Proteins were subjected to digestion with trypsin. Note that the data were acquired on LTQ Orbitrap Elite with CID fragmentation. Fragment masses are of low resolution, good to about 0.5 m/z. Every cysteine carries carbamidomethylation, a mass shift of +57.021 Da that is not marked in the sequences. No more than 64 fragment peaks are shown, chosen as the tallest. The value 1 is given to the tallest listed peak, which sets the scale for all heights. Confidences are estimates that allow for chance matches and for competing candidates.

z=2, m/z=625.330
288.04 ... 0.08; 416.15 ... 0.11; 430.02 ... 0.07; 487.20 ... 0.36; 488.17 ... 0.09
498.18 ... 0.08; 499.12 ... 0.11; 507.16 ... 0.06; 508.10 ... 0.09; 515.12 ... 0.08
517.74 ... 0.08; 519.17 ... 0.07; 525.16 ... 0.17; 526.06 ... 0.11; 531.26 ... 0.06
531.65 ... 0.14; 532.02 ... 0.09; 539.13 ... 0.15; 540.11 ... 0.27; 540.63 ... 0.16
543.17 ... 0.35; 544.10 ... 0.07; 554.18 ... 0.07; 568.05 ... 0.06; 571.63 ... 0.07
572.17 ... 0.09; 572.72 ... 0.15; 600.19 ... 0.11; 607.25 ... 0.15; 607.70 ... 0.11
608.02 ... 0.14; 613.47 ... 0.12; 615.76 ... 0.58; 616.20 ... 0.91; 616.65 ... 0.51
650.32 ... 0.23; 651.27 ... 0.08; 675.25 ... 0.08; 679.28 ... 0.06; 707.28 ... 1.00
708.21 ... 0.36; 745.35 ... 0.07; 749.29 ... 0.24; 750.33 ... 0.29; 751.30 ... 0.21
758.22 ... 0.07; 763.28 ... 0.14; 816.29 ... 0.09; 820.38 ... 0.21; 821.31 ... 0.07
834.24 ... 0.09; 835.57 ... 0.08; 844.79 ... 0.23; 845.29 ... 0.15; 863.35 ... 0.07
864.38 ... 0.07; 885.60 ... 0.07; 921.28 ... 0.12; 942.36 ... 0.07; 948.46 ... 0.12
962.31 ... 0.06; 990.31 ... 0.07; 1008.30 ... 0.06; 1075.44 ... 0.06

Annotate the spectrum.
[(288.04, "y(2) +LR"), (416.15, "y(3) +Q"), (487.20, "y(4) +A"), (650.32, "y(5) +Y"), (707.28, "y(6) +G"), (820.38, "y(7) +L"), (948.46, "y(8) +Q"), (539.13, "y(9)++ +E"), (430.02, "b(4)"), (543.17, "b(5) +L"), (600.19, "b(6) +G"), (763.28, "b(7) +Y"), (834.24, "b(8) +A"), (962.31, "b(9) +Q"), (1075.44, "b(10) +L"), (525.16, "b(5)-H2O"), (745.35, "b(7)-H2O"), (816.29, "b(8)-H2O"), (616.20, "precursor-H2O++"), (488.17, "y(4) isotope"), (544.10, "b(5) isotope"), (651.27, "y(5) isotope"), (708.21, "y(6) isotope"), (821.31, "y(7) isotope")]

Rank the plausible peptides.
- ATEQLGYAQLR (99%)

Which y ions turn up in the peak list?
y2, y3, y4, y5, y6, y7, y8 and y9.

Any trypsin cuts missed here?
It has none.

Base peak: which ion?
m/z 707.28 represents y(6), namely the last 6 residues (GYAQLR), charge 1+.

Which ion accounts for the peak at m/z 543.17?
Assignment for m/z 543.17: b(5), i.e. the first 5 residues (ATEQL), charge 1+.